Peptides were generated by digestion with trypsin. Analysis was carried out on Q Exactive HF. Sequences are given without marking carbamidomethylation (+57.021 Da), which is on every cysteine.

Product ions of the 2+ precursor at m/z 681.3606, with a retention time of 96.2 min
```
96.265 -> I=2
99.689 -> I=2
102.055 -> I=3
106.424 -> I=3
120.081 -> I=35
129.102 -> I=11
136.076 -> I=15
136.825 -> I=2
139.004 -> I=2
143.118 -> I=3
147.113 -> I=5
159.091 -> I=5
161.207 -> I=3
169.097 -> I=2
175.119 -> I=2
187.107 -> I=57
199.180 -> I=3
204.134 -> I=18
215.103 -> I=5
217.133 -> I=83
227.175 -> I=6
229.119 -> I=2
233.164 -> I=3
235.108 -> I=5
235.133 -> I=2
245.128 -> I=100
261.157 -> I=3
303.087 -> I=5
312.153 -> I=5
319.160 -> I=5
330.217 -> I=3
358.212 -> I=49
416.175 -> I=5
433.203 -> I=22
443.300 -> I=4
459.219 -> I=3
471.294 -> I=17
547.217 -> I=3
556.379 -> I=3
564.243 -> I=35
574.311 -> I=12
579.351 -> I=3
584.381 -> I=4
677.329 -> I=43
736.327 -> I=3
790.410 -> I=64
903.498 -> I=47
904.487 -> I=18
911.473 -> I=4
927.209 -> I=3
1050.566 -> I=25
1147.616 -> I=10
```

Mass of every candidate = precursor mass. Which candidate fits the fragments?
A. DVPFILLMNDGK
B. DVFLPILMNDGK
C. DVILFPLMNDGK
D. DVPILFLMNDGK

Result: A, DVPFILLMNDGK. b and y ions with a match: 14 for A, 10 for B, 9 for C and 11 for D.

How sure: 0.99
Matched peaks: y1 = 147.113, y2 = 204.134, y3 = 319.160, y4 = 433.203, y5 = 564.243, y6 = 677.329, y7 = 790.410, y8 = 903.498, y9 = 1050.566, y10 = 1147.616, y10²⁺ = 574.311, b2 = 215.103, b3 = 312.153, b4 = 459.219, y1-H2O = 129.102, y4-NH3 = 416.175, y5-NH3 = 547.217, a2 = 187.107, internal IL-CO = 199.180, internal PF-CO = 217.133, internal IL = 227.175, internal PF = 245.128, internal PFI = 358.212, internal PFIL = 471.294, internal PFILL = 584.381, imm(F) = 120.081